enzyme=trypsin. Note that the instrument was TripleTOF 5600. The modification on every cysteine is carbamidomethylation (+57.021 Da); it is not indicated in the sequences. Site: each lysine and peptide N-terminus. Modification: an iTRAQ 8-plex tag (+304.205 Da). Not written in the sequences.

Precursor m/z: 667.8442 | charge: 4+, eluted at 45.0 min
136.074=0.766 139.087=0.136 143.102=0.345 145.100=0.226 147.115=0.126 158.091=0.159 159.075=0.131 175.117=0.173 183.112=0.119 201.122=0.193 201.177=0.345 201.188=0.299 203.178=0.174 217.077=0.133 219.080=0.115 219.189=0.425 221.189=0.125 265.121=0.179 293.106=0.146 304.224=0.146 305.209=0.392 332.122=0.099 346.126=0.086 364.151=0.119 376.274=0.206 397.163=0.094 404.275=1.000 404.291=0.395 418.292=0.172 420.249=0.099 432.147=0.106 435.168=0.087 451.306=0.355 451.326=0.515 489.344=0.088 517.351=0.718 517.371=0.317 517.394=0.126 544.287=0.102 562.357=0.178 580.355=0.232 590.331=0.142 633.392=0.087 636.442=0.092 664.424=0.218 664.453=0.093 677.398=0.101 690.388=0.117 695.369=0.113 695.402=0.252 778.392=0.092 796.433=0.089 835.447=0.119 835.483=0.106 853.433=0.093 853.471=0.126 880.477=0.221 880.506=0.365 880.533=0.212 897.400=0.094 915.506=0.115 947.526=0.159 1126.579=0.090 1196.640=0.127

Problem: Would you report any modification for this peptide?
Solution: No, none to report.

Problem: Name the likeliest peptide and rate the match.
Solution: VLFTDMNAYEVDLGTDEK [confident, 99%]

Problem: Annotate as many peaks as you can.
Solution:
451.326 y1
580.355 y2
796.433 y4
853.471 y5
404.275 b1
517.371 b2
664.424 b3
880.506 b5
1196.640 b8
562.357 y2-H2O
835.447 y5-H2O
636.442 a3
346.126 internal TDE
364.151 internal FTD
136.074 immonium Y
305.209 intact tag